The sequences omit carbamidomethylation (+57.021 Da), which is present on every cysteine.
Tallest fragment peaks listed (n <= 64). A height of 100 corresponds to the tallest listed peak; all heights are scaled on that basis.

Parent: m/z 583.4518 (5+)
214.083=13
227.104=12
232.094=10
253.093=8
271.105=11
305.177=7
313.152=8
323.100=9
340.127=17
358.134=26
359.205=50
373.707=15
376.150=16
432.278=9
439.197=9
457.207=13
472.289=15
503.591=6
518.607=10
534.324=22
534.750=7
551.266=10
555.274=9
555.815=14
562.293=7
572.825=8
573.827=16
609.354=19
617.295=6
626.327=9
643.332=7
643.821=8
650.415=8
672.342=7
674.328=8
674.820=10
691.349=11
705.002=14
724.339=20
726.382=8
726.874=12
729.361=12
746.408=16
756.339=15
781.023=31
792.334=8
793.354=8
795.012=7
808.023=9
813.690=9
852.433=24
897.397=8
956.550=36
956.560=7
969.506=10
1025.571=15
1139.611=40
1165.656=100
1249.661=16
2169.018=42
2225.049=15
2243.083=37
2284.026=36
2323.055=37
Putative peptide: SGSGSVGNGSSRYS[Phospho]PSQNS[Phospho]PIHHIPSR selected as M+1 (55%); else SGSGSVGNGS[Phospho]SRYSPSQNS[Phospho]PIHHIPSR selected as M+1 (10%); else SGSGSVGNGSS[Phospho]RYSPSQNS[Phospho]PIHHIPSR selected as M+1 (10%); else SGSGSVGN[Deamidated]GSSRY[Phospho]S[Phospho]PSQNSPIHHIPSR (10%); else another sequence or form (15%)
Species: Homo sapiens | Precursor neutral mass: 2912.223 Da (M+1 peak)
Fragment annotation for the first candidate: 359.205 [y3], 2169.018 [y19-H3PO4], 1139.611 [y10-H3PO4], 956.550 [y8], 358.134 [b5-H2O], 609.354 [y5], 376.150 [b5], 746.408 [y6], 756.339 [y19+++], 373.707 [y6++], 1025.571 [y9-H3PO4], 472.289 [y4], 214.083 [b3-H2O], 457.207 [b6-H2O], 271.105 [b4-H2O], 232.094 [b3], 674.820 [y11-NH3++], 674.328 [y11-H2O++], 726.382 [y13-H3PO4++], 313.152 [internal PSQ], 305.177 [y5++]

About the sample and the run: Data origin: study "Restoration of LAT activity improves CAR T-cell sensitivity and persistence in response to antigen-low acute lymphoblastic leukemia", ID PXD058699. Sampled organism(s): Homo sapiens. Digestion of the proteins employed trypsin. Data were collected on Q Exactive HF-X. Where isotope peaks gave a fragment's charge, it was converted to its singly charged m/z.